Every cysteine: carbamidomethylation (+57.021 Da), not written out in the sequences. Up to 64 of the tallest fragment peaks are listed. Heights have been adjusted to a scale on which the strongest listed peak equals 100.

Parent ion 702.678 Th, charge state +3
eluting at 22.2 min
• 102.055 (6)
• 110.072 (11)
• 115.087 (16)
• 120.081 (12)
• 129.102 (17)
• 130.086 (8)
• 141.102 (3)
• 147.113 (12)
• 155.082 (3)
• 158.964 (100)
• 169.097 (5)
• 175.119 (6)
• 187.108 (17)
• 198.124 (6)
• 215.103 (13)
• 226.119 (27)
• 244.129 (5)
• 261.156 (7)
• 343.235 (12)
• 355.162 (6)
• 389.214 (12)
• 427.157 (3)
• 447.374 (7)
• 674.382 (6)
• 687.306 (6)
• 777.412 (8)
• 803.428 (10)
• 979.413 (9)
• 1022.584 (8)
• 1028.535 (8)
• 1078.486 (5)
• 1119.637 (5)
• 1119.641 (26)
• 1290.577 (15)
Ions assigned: 147.11 y_1, 389.21 y_4, 674.38 y_7, 803.43 y_8, 1028.54 y_10, 261.16 b_2, 687.31 b_6, 979.41 b_8, 1078.49 b_9, 129.10 y_1-18, 130.09 y_1-17, 244.13 y_2-17, 355.16 internal PQE, 427.16 internal SSHD, 102.06 immonium E, 110.07 immonium H, 120.08 immonium F
Ranked matches:
* LFSSHDYEVPQEATLGANK | 0.90
Theoretical neutral mass: 2105.0065 Da
Explained intensity: 34%
Bonds covered: 8 of 18
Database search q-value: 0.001
Protein: peptidylprolyl isomerase (FKBP10, A0A9L0T2S0)
Residues: 377-395
Order taken from the database: L1-F2, S3-D6, Y7-E8, P10-Q11, A13-L15, G16-N18

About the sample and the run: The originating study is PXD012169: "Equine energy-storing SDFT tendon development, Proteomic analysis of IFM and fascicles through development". Source species: Equus caballus. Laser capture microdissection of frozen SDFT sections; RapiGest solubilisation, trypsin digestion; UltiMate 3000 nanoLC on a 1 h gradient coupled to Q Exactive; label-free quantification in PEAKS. The proteins had been digested by trypsin. These spectra were measured on Q Exactive.